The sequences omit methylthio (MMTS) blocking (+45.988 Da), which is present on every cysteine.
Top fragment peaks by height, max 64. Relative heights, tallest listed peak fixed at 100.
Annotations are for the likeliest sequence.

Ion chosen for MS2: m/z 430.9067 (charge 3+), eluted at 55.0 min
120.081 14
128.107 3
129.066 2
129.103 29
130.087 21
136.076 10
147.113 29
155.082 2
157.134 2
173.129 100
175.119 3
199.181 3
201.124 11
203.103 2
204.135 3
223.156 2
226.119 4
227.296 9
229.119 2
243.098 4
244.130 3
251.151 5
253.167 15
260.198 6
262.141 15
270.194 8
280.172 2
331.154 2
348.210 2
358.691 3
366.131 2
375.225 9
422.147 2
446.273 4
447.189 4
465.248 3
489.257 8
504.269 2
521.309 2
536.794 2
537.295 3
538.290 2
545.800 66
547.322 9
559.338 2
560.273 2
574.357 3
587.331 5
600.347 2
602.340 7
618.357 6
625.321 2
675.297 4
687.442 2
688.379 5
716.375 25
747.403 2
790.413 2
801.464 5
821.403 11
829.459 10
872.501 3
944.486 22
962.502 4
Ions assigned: 147.11 is y1, 262.14 is y2, 375.23 is y3, 504.27 is y4, 821.40 is y7, 489.26 is y8(2+), 545.80 is y9(2+), 602.34 is y10(2+), 201.12 is b2, 129.10 is y1-H2O, 130.09 is y1-NH3, 244.13 is y2-H2O, 536.79 is y9-H2O(2+), 173.13 is a2, 155.08 is int. PG, 229.12 is int. LD, 270.19 is int. LR, 447.19 is int. PGYE, 560.27 is int. PGYEL, 675.30 is int. PGYELD, 136.08 is Imm-Y, 537.30 is y9-H2O(2+)+i
Interpretation: SLLRPGYELDK
ID confidence: confident
Elemental formula: C58H95N15O18
Mass error: +0.2 ppm
Backbone bonds with an ion: 8 of 10
Order not shown by the fragments: P5-Y7

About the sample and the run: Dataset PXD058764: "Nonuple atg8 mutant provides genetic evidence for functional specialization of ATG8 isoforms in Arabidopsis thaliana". Species sampled: Arabidopsis thaliana. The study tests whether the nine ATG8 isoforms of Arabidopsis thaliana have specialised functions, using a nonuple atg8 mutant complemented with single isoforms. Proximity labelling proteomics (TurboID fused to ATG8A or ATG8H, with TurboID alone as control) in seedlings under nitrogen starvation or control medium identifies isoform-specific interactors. Recorded for this sample: strain: Col-0; material: seedlings, 7-day-old; extract: streptavidin pull-down of biotinylated proteins, on-bead trypsin digest. Digestion of the proteins employed trypsin. MS2 spectra: HCD, acquired on Orbitrap Exploris 480.